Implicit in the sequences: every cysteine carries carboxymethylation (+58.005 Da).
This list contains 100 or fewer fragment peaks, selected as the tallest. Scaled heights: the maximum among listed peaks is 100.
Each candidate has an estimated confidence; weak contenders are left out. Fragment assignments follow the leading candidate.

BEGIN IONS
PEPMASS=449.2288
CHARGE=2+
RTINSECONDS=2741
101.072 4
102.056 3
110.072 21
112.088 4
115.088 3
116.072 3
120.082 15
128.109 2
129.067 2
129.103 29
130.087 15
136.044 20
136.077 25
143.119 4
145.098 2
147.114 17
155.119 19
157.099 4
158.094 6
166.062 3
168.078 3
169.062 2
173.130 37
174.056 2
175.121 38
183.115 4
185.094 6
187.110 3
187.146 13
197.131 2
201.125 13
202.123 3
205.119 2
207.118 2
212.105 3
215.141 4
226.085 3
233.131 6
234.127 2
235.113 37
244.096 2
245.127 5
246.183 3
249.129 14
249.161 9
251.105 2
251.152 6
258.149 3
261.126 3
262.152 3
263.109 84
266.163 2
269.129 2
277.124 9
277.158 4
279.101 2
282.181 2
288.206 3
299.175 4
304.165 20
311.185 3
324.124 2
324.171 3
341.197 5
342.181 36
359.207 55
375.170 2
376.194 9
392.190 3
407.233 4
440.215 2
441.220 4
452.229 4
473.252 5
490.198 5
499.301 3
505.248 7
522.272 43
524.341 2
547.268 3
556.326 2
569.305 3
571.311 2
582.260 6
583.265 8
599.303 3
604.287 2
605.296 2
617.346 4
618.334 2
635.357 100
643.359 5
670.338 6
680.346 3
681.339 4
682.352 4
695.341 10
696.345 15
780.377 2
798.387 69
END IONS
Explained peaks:
  175.121 y1 +R
  262.152 y2 +S
  359.207 y3 +P
  522.272 y4 +Y
  635.357 y5 +L
  798.387 y6 +M[+31.9898]
  263.109 b2 +VM[+31.9898]
  376.194 b3 +L
  158.094 y1-17
  245.127 y2-17
  341.197 y3-18
  342.181 y3-17
  505.248 y4-17
  617.346 y5-18
  618.334 y5-17
  780.377 y6-18
  235.113 a2
  157.099 internal PS-28
  185.094 internal PS
  233.131 internal YP-28
  249.129 internal M[+31.9898]L-28
  249.161 internal LY-28
  261.126 internal YP
  277.124 internal M[+31.9898]L
  277.158 internal LY
  112.088 Imm-R-17
  136.077 Imm-Y
Hits:
- VM[+31.9898]LYPSR - 0.90
Formula: C39H64N10O12S | Mass error: +0.5 ppm | Matched intensity: 58% | Bond coverage: 6 of 6 | Measured neutral mass: 896.443 Da

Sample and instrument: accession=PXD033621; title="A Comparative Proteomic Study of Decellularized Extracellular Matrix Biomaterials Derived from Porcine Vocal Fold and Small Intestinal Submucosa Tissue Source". The biological source of the sample is Sus scrofa. The sample: material: small intestinal submucosa; treatment: decellularized (commercial). Protease used: trypsin. Data acquired on Orbitrap Fusion.